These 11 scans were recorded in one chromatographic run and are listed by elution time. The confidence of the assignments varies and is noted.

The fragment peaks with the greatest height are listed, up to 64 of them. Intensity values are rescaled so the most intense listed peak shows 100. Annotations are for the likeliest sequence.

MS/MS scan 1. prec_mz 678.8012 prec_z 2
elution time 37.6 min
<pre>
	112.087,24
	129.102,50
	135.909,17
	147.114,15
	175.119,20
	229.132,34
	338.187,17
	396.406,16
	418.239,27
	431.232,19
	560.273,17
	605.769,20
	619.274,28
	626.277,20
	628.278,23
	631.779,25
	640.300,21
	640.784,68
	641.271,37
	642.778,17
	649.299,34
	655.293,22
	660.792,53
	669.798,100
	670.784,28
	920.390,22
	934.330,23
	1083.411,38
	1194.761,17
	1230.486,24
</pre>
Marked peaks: none made
Peptide: no confident match

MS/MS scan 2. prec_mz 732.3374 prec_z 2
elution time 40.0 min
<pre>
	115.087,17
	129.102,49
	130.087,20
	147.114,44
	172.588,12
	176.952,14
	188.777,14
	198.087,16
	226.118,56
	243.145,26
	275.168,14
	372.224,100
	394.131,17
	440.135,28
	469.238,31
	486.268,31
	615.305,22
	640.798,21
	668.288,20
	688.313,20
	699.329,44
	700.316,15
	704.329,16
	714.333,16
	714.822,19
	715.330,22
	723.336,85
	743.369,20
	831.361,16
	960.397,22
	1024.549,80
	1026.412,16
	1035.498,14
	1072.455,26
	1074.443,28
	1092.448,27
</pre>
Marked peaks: none made
Peptide: no confident match

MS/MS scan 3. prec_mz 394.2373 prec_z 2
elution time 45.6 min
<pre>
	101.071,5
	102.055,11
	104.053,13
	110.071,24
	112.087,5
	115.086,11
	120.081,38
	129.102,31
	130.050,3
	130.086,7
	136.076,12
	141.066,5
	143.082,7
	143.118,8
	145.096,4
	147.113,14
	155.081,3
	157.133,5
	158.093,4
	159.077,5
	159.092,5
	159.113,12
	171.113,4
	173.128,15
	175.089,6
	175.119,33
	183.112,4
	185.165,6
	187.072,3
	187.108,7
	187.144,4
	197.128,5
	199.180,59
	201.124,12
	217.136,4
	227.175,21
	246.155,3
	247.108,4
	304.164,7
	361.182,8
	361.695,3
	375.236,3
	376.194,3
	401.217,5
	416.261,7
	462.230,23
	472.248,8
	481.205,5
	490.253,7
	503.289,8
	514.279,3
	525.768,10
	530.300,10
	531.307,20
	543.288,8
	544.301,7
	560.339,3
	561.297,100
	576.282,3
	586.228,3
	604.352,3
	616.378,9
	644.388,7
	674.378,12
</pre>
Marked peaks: 102.055 is imm(E) | 112.087 is imm(R-NH3) | 158.093 is y1-NH3 | 175.119 is y1 | 199.180 is a2 | 227.175 is b2 | 304.164 is y2 | 361.182 is y3 | 462.230 is y4 | 543.288 is y5-H2O | 561.297 is y5 | 674.378 is y6
Peptide: LIVTGER (probable, 95%)
Mass error: +0.1 ppm

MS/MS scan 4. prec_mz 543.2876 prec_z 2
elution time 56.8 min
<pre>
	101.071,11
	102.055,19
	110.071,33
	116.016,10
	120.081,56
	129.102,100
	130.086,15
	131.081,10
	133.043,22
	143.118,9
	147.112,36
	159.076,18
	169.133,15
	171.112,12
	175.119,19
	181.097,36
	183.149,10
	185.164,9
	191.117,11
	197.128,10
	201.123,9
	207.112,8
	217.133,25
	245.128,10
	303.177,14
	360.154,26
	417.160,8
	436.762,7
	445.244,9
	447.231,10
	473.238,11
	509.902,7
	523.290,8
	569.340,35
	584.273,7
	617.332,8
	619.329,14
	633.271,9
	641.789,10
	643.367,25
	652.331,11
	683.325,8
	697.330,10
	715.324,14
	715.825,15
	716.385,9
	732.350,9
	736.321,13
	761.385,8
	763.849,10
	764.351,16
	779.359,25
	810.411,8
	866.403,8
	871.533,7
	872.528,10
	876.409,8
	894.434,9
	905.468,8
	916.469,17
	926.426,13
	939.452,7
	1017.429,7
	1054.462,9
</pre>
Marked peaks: 102.055 is imm(E) | 110.071 is imm(H) | 129.102 is y1-H2O | 130.086 is y1-NH3 | 147.112 is y1 | 201.123 is a2 | 360.154 is b3 | 445.244 is a4 | 473.238 is b4 | 810.411 is b7 | 939.452 is b8
Peptide: VEMLHTVEK (uncertain, 40%); or PGKAANEAAEK (outside chance, 10%)

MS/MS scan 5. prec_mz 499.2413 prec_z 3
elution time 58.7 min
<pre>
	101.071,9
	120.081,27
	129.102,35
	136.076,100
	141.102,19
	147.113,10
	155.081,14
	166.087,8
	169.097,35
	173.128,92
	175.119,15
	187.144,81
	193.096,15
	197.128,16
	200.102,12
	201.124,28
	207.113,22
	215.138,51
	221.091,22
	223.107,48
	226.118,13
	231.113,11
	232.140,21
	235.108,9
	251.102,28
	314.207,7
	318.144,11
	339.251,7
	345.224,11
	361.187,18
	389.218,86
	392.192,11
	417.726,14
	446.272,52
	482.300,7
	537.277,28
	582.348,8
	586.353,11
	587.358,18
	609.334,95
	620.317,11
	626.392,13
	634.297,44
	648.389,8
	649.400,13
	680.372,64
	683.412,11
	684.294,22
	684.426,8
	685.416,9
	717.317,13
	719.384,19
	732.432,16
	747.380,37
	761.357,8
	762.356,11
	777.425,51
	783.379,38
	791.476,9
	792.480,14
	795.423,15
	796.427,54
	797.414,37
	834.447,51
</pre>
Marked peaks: none made
Peptide: no reliable match
Seems to contain ions of: YGPAYTIGR, 2+, precursor 499.26. Ions: 175.119 is y1 | 221.091 is b2 | 232.140 is y2 | 318.144 is b3 | 345.224 is y3 | 446.272 is y4 | 609.334 is y5 | 680.372 is y6 | 777.425 is y7 | 834.447 is y8

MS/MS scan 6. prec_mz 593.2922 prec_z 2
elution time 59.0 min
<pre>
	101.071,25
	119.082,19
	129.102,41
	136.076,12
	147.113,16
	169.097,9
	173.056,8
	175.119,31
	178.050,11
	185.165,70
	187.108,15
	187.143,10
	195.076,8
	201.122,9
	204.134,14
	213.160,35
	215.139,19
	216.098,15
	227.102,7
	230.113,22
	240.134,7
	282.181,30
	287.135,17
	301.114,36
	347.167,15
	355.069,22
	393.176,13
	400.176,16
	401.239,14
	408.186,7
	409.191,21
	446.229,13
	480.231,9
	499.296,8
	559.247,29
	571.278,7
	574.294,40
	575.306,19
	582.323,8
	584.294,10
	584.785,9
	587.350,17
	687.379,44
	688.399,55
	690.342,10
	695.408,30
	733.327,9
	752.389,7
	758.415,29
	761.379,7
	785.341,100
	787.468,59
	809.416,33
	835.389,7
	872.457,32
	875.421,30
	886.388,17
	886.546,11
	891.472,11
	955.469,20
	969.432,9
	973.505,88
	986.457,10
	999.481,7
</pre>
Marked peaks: none made
Peptide: unknown
Seems to contain ions of: LVTNAIQAAER, 2+, precursor 593.33. Ions: 175.119 is y1 | 213.160 is b2 | 574.294 is y5 | 687.379 is y6 | 758.415 is y7 | 872.457 is y8 | 973.505 is y9

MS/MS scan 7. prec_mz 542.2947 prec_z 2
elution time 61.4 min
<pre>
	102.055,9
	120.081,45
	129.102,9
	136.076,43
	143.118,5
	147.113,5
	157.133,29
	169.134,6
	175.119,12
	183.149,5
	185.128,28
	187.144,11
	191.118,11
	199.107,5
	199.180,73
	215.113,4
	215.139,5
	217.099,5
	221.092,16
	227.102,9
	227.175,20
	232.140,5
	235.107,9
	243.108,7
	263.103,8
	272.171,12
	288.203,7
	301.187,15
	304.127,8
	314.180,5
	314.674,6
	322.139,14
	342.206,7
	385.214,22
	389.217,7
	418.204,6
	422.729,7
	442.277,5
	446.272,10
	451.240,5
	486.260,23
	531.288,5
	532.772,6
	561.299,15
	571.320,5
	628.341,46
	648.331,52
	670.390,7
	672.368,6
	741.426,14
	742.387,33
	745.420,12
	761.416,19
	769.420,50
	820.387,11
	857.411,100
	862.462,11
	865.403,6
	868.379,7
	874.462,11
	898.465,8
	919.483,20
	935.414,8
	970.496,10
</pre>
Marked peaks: 102.055 is imm(E) | 175.119 is y1 | 199.180 is a2 | 227.175 is b2 | 314.674 is y5++ | 342.206 is b3 | 418.204 is y3 | 531.288 is y4 | 628.341 is y5 | 742.387 is y6 | 857.411 is y7 | 970.496 is y8
Peptide: LIDNPINER (uncertain, 50%); or LLDNPINER (uncertain, 50%)
Likely also present: YGTLSDTIGR, 2+, precursor 541.78. Ions: 221.092 is b2 | 232.140 is y2 | 322.139 is b3 | 446.272 is y4 | 561.299 is y5 | 648.331 is y6 | 761.416 is y7 | 862.462 is y8 | 919.483 is y9

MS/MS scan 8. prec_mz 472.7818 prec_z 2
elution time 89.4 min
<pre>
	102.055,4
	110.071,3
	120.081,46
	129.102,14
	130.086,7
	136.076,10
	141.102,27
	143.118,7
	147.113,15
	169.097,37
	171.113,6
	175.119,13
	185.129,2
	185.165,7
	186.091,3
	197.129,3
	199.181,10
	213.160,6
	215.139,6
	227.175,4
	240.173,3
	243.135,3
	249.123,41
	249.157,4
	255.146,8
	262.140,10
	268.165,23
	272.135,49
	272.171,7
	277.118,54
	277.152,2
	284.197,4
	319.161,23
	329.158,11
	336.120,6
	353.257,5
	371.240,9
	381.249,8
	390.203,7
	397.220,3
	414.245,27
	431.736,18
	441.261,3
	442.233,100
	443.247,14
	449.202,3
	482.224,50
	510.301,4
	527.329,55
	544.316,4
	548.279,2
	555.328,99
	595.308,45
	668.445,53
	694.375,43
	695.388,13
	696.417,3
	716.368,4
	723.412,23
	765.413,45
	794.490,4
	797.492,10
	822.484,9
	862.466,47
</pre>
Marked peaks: 102.055 is imm(E) | 120.081 is imm(F) | 175.119 is y1 | 249.123 is a2 | 255.146 is y2-NH3 | 268.165 is internal AVP | 272.171 is y2 | 277.118 is b2 | 284.197 is internal IAV | 371.240 is y3 | 381.249 is internal IAVP | 390.203 is b3 | 668.445 is y6 | 797.492 is y7
Peptide: FEIIAVPR (favoured, 75%)

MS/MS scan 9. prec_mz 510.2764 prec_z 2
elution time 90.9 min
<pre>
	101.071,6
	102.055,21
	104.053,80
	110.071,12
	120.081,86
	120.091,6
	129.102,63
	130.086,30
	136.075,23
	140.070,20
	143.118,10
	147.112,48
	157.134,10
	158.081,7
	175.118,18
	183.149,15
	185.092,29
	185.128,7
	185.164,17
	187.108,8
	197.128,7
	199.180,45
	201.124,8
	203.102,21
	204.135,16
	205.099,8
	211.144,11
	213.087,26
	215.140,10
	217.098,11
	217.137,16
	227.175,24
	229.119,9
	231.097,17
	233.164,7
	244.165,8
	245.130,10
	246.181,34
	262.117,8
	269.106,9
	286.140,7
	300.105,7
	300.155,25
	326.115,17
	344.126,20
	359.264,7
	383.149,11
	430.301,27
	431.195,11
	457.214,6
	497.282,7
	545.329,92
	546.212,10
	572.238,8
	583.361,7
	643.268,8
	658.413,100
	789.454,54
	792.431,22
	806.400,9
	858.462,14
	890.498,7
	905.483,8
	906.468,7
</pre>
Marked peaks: 102.055 is a1 | 104.053 is imm(M) | 129.102 is y1-H2O | 130.086 is y1-NH3 | 147.112 is y1 | 157.134 is internal AI-CO | 185.128 is internal AI | 201.124 is internal LD-CO | 203.102 is a2 | 213.087 is b2-H2O | 217.137 is internal ML-CO | 229.119 is internal LD | 231.097 is b2 | 245.130 is internal ML | 246.181 is y2 | 300.155 is internal LDA | 344.126 is b3-H2O | 359.264 is y3 | 430.301 is y4 | 431.195 is internal MLDA | 457.214 is b4-H2O | 545.329 is y5 | 572.238 is b5-H2O | 643.268 is b6-H2O | 658.413 is y6 | 789.454 is y7 | 890.498 is y8
Peptide: ETMLDAIVK (secure, 99%)
Mass error: +1.3 ppm

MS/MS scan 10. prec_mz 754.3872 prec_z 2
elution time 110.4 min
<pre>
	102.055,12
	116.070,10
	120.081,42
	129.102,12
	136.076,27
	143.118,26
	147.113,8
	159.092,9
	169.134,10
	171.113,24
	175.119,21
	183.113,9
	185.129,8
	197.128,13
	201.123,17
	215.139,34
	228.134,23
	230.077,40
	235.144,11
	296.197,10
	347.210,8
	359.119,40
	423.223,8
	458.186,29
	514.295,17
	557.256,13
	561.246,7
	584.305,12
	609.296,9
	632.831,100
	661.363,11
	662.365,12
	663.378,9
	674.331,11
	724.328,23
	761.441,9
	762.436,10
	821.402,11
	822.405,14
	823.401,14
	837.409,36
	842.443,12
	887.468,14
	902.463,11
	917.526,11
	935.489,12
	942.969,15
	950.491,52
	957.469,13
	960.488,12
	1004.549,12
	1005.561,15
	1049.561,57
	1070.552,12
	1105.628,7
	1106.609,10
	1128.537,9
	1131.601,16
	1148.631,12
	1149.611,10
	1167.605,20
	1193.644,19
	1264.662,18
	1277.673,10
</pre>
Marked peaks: none made
Peptide: unknown
Seems to contain ions of: NDEVVIIDEFTGR, 2+, precursor 753.87. Ions: 175.119 is y1 | 230.077 is b2 | 359.119 is b3 | 458.186 is b4 | 557.256 is b5 | 609.296 is y5 | 724.328 is y6 | 837.409 is y7 | 950.491 is y8 | 1049.561 is y9 | 1148.631 is y10 | 1277.673 is y11

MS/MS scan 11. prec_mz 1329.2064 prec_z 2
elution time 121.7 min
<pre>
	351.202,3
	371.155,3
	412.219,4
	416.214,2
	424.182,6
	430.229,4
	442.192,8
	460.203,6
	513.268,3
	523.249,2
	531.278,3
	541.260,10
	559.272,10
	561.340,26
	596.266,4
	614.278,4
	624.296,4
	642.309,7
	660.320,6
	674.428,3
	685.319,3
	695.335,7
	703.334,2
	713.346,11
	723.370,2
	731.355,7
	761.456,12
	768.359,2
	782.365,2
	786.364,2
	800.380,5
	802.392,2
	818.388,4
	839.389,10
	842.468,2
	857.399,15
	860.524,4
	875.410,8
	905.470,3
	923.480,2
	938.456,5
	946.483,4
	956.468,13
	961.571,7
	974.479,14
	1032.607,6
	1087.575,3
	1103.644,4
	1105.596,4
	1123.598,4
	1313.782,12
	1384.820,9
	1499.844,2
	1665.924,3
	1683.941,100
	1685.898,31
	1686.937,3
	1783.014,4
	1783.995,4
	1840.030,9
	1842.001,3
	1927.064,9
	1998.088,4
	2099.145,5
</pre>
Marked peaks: 351.202 is y3 | 371.155 is b4-H2O | 442.192 is b5-H2O | 460.203 is b5 | 531.278 is a6 | 541.260 is b6-H2O | 559.272 is b6 | 561.340 is y5 | 642.309 is b7-H2O | 660.320 is b7 | 674.428 is y6 | 713.346 is b8-H2O | 731.355 is b8 | 761.456 is y7 | 800.380 is b9-H2O | 818.388 is b9 | 842.468 is y17++ | 857.399 is b10-H2O | 860.524 is y8 | 875.410 is b10 | 946.483 is a11 | 956.468 is b11-H2O | 961.571 is y9 | 974.479 is b11 | 1032.607 is y10 | 1103.644 is y11 | 1313.782 is y13 | 1384.820 is y14 | 1499.844 is y15 | 1665.924 is y17-H2O | 1683.941 is y17 | 1783.014 is y18 | 1840.030 is y19 | 1927.064 is y20 | 1998.088 is y21 | 2099.145 is y22
Peptide: ETASAVTASGVPSDAPLAATVSLPLGFK (secure, 99%)
Mass error: +0.9 ppm

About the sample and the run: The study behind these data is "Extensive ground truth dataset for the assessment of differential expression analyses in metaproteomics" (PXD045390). Proteolysis: trypsin. Fragment spectra were generated by HCD and measured on Orbitrap Exploris 480.